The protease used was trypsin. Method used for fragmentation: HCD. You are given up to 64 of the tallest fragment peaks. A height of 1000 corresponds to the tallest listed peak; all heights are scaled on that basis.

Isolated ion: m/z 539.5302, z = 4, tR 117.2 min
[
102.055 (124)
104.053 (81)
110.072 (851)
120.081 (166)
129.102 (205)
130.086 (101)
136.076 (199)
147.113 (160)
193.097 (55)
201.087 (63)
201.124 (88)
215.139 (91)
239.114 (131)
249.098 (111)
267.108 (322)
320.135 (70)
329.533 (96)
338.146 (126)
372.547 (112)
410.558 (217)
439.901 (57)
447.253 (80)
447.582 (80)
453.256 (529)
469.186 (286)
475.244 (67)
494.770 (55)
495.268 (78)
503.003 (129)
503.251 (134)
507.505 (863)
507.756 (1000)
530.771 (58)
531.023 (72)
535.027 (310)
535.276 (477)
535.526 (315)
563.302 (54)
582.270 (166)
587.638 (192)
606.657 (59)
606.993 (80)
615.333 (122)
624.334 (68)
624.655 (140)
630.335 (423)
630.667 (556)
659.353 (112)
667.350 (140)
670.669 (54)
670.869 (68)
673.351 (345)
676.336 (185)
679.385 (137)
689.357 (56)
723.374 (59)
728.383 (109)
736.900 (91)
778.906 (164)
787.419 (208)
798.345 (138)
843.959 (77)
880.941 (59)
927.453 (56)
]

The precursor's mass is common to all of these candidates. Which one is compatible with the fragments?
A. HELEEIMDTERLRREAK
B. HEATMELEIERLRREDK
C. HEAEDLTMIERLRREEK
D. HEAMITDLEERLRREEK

Answer: D
The b and y ion matches total 4 for A, 6 for B, 8 for C and 16 for D.

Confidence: very strong, 99%
Assigned peaks: E immonium 102.055, M immonium 104.053, H immonium 110.072, y1-H2O 129.102, y1-NH3 130.086, y1 147.113, internal EA 201.087, internal IT 215.139, a2 239.114, b2-H2O 249.098, b2 267.108, b3-H2O 320.135, y7+++ 329.533, b3 338.146, y8+++ 372.547, y10+++ 453.256, b4 469.186, prec-H2O++++ 535.027, prec-NH3++++ 535.276, prec-NH3++++ M+1 535.526, b5 582.270, y14+++ 606.657, y14+++ M+1 606.993, y15+++ 630.335, y15+++ M+1 630.667, y10-NH3++ 670.869, y16+++ 673.351, y10++ 679.385, y11-NH3++ 728.383, y11++ 736.900, y12-NH3++ 778.906, y12++ 787.419, b7 798.345, y13++ 843.959